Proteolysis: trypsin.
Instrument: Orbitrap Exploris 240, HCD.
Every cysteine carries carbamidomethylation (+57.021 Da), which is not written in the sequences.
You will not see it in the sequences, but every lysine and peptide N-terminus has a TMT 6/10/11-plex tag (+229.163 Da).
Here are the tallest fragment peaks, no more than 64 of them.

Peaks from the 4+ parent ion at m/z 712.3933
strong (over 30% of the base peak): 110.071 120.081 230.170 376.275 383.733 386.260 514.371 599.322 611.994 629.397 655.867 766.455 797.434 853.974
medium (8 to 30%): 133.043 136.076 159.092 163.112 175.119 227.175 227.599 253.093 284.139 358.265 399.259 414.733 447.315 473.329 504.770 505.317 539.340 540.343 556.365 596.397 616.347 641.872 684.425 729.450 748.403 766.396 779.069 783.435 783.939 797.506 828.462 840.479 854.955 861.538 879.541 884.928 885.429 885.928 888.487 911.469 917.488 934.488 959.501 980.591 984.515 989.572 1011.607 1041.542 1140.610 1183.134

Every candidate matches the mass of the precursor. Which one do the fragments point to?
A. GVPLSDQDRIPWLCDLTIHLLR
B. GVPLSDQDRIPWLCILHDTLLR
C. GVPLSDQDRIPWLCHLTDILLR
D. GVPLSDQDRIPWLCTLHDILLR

Pick D, GVPLSDQDRIPWLCTLHDILLR.

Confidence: 99%
Matched peaks:
m/z 175.12: y1 +R
m/z 514.37: y4 +ILL
m/z 629.40: y5 +D
m/z 766.46: y6 +H
m/z 383.73: y6++
m/z 879.54: y7 +L
m/z 980.59: y8 +T
m/z 1140.61: y9 +C
m/z 386.26: b2 +GV
m/z 596.40: b4 +PL
m/z 1041.54: b8
m/z 599.32: b9++ +R
m/z 655.87: b10++ +I
m/z 797.43: b12++ +PW
m/z 853.97: b13++ +L
m/z 984.52: b15++ +CT
m/z 861.54: y7-H2O
m/z 358.27: a2
m/z 227.18: internal IL
m/z 253.09: internal HD
m/z 284.14: internal PW
m/z 110.07: Imm-H
m/z 133.04: Imm-C(cam)
m/z 159.09: Imm-W
m/z 230.17: intact tag